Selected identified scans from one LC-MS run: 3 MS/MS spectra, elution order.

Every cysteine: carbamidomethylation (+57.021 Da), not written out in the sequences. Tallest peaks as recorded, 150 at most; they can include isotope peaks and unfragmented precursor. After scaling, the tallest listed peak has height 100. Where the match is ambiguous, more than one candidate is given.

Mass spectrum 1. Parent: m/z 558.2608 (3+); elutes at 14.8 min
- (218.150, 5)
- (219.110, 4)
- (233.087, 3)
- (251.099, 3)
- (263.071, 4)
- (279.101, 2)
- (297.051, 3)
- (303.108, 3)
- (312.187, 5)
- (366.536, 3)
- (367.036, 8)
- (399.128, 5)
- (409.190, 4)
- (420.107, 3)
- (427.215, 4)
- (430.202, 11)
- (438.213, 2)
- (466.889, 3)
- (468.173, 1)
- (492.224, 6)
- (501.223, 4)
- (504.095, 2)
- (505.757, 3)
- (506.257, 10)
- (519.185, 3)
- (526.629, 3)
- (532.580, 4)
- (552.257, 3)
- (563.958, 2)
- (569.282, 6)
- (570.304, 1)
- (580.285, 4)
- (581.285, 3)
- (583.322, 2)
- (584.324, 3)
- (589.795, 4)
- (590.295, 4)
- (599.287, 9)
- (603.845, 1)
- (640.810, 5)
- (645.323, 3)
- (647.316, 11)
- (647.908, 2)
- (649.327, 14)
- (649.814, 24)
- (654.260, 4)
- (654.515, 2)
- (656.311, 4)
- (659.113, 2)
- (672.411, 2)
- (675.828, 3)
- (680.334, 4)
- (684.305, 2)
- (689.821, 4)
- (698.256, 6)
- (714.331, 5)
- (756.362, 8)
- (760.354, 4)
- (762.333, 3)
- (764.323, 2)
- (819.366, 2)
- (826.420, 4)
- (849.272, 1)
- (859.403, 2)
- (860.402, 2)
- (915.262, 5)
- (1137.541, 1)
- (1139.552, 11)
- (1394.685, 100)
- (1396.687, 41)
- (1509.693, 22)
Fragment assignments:
y5 569.282
y6 684.305
y9(2+) 505.757
y10 1139.552
y12(2+) 649.327
y13 1394.685
y14 1509.693
b2 279.101
y11-H2O(2+) 589.795
y12-NH3(2+) 640.810
a2 251.099
precursor-H2O(3+) 552.257
y11-H2O(2+) isotope 590.295
Top hit: YDPTGEGIRDAHEGR
Assignment confidence: secure
Mods: none
Explained intensity: 39%
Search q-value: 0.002
Source protein: Poly(A) polymerase/tRNA-nucleotidyltransferase (CCNA_00413, A0A0H3C6S6)
Order not shown by the fragments: T4-G5, G7-R9, A11-R15

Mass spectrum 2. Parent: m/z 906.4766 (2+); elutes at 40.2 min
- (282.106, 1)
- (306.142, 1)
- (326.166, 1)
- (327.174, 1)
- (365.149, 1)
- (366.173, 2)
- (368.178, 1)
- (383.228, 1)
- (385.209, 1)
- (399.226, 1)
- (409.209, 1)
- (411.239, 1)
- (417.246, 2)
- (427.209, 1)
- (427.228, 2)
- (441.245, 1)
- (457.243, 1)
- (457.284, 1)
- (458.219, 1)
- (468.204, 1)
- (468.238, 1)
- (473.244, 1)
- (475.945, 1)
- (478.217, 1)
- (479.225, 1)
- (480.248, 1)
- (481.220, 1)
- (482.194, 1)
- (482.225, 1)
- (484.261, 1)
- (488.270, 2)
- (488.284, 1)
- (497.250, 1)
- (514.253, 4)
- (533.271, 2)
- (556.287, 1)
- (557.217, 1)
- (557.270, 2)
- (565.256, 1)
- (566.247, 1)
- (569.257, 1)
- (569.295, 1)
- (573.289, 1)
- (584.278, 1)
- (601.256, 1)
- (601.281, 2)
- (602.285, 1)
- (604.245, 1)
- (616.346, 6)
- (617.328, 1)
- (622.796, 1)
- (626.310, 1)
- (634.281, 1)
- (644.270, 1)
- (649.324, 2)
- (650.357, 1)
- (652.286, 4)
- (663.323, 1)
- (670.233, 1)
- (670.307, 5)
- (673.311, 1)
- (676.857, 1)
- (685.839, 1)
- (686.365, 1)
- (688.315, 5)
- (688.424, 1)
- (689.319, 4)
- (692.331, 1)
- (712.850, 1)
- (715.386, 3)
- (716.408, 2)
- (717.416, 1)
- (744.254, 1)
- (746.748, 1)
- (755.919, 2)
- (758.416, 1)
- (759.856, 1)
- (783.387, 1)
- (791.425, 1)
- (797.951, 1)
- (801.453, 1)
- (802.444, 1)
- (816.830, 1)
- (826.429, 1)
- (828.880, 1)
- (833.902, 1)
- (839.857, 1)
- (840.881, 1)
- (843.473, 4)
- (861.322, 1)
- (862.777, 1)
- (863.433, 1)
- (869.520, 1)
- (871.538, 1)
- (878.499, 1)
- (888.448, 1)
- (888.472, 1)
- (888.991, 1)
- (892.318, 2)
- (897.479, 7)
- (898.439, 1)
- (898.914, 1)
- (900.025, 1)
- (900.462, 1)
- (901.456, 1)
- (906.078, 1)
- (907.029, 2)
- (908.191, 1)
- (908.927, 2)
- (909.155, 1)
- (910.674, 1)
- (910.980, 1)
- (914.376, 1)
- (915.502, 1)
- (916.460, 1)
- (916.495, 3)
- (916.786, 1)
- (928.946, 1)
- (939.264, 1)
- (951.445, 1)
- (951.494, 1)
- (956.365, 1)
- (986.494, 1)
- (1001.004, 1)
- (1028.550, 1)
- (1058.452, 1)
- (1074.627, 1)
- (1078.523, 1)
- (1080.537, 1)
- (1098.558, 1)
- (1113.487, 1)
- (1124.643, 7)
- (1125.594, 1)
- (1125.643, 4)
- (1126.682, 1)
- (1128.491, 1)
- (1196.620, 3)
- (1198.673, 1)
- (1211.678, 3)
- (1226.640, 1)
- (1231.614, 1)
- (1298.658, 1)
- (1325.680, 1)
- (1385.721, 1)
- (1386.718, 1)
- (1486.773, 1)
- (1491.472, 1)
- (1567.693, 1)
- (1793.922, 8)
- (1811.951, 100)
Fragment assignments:
y3 417.246
y4 488.284
y6 616.346
y8 843.473
y11 1124.643
y12 1211.678
y15 1486.773
b5 514.253
b6 601.281
b7 688.315
b12 1196.620
y16-H2O(2+) 791.425
b4-H2O 409.209
b7-H2O 670.307
b11-NH3 1080.537
a6 573.289
precursor-H2O(2+) 897.479
precursor 1811.951
int SSPI 385.209
b6 isotope 602.285
b7 isotope 689.319
y11 isotope 1125.643
Top hit: PDLTSSSPIAQVGAAELR
Assignment confidence: probable
Mods: none
Explained intensity: 54%
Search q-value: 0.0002
Source protein: TonB-dependent receptor (CCNA_02910, A0A0H3CBS1)
Order not shown by the fragments: P1-L3, T4-S5, P8-A10, Q11-V12, G13-A14, E16-R18

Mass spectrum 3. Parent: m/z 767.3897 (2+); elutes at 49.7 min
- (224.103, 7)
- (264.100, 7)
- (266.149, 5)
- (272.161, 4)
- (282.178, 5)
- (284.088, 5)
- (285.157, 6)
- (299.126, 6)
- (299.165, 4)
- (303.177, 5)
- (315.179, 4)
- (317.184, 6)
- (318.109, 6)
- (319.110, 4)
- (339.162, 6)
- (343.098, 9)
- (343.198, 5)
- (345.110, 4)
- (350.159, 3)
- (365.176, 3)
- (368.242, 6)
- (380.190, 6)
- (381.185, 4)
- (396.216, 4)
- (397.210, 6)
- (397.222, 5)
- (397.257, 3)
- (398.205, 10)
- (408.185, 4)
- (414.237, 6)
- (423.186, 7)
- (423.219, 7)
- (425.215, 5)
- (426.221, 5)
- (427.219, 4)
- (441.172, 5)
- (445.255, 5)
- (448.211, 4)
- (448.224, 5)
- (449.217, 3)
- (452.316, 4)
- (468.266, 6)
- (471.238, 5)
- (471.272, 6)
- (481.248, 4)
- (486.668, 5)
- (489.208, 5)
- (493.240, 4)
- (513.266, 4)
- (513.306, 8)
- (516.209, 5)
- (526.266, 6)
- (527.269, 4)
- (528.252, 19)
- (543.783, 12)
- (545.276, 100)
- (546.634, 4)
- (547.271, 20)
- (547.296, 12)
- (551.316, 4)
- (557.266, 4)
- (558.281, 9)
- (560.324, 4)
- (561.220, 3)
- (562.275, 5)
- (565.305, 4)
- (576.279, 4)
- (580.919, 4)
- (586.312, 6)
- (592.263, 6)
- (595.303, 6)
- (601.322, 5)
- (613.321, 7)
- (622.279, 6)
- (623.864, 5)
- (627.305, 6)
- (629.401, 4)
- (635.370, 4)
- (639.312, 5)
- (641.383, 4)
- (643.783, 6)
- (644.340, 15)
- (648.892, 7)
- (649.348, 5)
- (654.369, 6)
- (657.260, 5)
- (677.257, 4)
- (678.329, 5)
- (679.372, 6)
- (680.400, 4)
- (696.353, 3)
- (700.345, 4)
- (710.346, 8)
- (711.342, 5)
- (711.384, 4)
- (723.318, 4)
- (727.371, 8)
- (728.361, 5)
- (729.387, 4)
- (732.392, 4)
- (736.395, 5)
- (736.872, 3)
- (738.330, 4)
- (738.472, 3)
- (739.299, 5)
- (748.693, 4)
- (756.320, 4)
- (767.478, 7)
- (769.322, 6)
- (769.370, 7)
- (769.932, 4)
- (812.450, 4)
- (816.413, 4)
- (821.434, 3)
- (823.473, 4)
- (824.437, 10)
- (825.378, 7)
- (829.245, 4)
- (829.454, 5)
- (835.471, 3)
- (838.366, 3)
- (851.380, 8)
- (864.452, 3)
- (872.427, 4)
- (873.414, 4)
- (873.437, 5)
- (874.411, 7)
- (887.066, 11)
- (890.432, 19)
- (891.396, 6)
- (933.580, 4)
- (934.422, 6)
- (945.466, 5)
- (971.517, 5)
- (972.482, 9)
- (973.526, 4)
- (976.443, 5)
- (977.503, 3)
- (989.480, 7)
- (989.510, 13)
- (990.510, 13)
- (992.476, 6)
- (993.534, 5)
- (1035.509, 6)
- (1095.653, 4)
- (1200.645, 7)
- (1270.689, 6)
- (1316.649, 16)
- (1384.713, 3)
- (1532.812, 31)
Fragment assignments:
y2 264.100
y4 448.224
y5 545.276
y6 644.340
y9 992.476
b8 727.371
b9 890.432
b10 989.510
b13 1270.689
b14 1384.713
y3-NH3 318.109
y5-NH3 528.252
y6-NH3 627.305
b5-H2O 425.215
b7-NH3 639.312
b8-NH3 710.346
b9-H2O 872.427
b9-NH3 873.414
b10-NH3 972.482
int ATV 272.161
int PLA 282.178
int VNA 285.157
b10 isotope 990.510
Top hit: GNATVVNAYVPLANM
Assignment confidence: probable
Mods: none
Explained intensity: 28%
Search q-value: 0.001
Source protein: Elongation factor G (fusA, B8H414)
Order not shown by the fragments: G1-V6, N7-A8, L12-A13

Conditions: Sample source (organism): Caulobacter vibrioides NA1000. The sample: strain: NA1000; medium: PYE. The peptides come from proteins digested with trypsin. The peptides were measured on timsTOF Pro.